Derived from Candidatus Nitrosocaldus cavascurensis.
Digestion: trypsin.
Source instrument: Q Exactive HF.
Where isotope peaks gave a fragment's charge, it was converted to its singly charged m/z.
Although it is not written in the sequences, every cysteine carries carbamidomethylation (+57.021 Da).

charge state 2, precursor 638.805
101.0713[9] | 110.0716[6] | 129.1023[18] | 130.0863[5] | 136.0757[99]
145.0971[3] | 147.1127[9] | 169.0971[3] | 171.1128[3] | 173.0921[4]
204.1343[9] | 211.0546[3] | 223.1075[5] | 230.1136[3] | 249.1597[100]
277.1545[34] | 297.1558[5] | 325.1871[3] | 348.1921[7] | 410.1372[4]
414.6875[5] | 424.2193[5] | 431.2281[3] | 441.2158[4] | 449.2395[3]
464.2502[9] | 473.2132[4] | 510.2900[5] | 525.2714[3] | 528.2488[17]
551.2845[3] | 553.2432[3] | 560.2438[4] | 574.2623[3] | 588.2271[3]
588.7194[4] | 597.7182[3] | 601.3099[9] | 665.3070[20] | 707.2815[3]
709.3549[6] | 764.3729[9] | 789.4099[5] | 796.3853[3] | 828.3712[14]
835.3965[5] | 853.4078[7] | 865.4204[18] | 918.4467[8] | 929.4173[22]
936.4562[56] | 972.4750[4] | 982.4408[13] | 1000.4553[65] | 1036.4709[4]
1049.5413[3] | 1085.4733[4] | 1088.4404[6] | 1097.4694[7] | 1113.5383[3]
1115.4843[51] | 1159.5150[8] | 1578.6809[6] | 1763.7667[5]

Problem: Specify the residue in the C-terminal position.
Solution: Lysine [K].

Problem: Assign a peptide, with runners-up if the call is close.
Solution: YIATYHSM[+15.9949]FK (prob. 0.99)

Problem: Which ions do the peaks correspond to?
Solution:
249.1597 → a2+
136.0757 → Y immonium
1000.4553 → y8+
936.4562 → y8-CH4SO+
277.1545 → b2+
929.4173 → y7+
665.3070 → y5+
865.4204 → y7-CH4SO+
129.1023 → y1-H2O+
528.2488 → y4+
828.3712 → y6+
982.4408 → y8-H2O+
601.3099 → y5-CH4SO+
764.3729 → y6-CH4SO+
464.2502 → y4-CH4SO+
147.1127 → y1+
348.1921 → b3+
110.0716 → H immonium
130.0863 → y1-NH3+
414.6875 → y6++
173.0921 → int(AT)
473.2132 → int(ATYH)
441.2158 → y3+
1113.5383 → y9+
1049.5413 → y9-CH4SO+
449.2395 → b4+
145.0971 → int(AT-CO)
431.2281 → b4-H2O+